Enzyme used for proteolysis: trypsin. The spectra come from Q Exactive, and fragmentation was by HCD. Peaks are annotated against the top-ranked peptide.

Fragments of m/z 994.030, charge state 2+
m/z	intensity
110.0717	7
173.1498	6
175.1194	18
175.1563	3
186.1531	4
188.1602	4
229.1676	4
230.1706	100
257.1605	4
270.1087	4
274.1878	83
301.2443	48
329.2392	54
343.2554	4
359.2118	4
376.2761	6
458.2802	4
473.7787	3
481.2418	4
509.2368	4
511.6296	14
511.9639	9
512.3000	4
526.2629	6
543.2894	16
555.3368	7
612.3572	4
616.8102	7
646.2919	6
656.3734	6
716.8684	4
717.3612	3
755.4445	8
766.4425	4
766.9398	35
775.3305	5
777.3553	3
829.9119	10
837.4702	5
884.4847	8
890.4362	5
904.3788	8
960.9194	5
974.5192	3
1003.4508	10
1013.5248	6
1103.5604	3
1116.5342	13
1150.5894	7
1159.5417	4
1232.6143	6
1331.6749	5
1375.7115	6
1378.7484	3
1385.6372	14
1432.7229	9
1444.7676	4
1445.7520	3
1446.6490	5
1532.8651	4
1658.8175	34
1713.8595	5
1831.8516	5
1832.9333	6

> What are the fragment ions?
110.0717 Imm-H, 175.1194 y1+, 230.1706 whole tag, 257.1605 y2-NH3+, 270.1087 internal PGD, 274.1878 y2+, 301.2443 a1+, 329.2392 b1+, 509.2368 internal PEGPGA, 526.2629 y5-NH3+, 543.2894 y5+, 555.3368 b3+, 612.3572 b4+, 616.8102 b10++, 656.3734 y6+, 716.8684 y14++, 755.4445 y7+, 829.9119 y16++, 837.4702 b7+, 884.4847 y8+, 974.5192 b8+, 1013.5248 y9+, 1150.5894 y10+, 1232.6143 b10+, 1331.6749 b11+, 1375.7115 y13+, 1432.7229 y14+, 1444.7676 b12+, 1658.8175 y16+, 1713.8595 b15+

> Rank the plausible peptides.
1. [+229.1629]-VPEGPGAHEEVLPGDVR (0.99)

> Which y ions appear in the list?
y1, y2, y5, y6, y7, y8, y9, y10, y13, y14 and y16.

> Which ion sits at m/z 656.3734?
Ion y6+ is the peak at m/z 656.3734: the last 6 residues (LPGDVR), charge 1+.